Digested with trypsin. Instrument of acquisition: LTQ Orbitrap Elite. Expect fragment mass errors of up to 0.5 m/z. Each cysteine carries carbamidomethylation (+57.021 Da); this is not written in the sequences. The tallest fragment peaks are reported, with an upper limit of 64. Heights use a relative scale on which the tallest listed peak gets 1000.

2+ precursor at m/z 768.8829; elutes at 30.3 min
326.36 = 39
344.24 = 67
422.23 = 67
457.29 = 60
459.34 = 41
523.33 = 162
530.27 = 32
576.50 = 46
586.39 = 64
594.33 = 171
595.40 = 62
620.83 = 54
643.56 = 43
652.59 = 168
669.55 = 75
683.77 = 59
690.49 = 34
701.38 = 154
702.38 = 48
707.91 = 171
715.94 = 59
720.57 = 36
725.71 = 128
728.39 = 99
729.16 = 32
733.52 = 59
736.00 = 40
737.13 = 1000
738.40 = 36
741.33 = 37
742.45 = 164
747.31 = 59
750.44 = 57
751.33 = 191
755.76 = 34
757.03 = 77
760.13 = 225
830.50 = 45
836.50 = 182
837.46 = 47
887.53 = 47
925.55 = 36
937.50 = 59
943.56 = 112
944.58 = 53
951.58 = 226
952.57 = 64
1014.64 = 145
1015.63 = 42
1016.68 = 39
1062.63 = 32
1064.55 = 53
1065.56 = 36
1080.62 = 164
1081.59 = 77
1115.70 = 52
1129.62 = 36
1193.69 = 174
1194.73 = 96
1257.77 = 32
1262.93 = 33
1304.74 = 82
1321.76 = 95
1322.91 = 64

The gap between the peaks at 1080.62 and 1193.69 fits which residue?
With a residue mass of 113.08, leucine or isoleucine (L/I) matches the gap of 113.07.

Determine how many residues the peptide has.
It has 13 residues.

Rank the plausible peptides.
SKQLEDELATM(ox)QK
Certainty: 0.99

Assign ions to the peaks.
mz,ion
951.58,y8
760.13,precursor-H2O++
836.50,y7
1193.69,y10
594.33,y5
652.59,y11-H2O++
1080.62,y9
523.33,y4
701.38,b6
1014.64,b9
725.71,y12++
943.56,b8
1194.73,y10 isotope
1321.76,y11
1304.74,y11-NH3
1081.59,y9 isotope
344.24,b3
422.23,y3
952.57,y8 isotope
586.39,b5
1322.91,y11 isotope
595.40,y5 isotope
457.29,b4
944.58,b8 isotope
1115.70,b10
702.38,b6 isotope
837.46,y7 isotope
830.50,b7
1015.63,b9 isotope
326.36,b3-H2O
925.55,b8-H2O
690.49,y6-NH3
1062.63,y9-H2O

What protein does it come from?
Tropomyosin alpha-3 chain (Tpm3, P21107), residues 37 to 49.

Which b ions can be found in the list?
b3, b4, b5, b6, b7, b8, b9 and b10.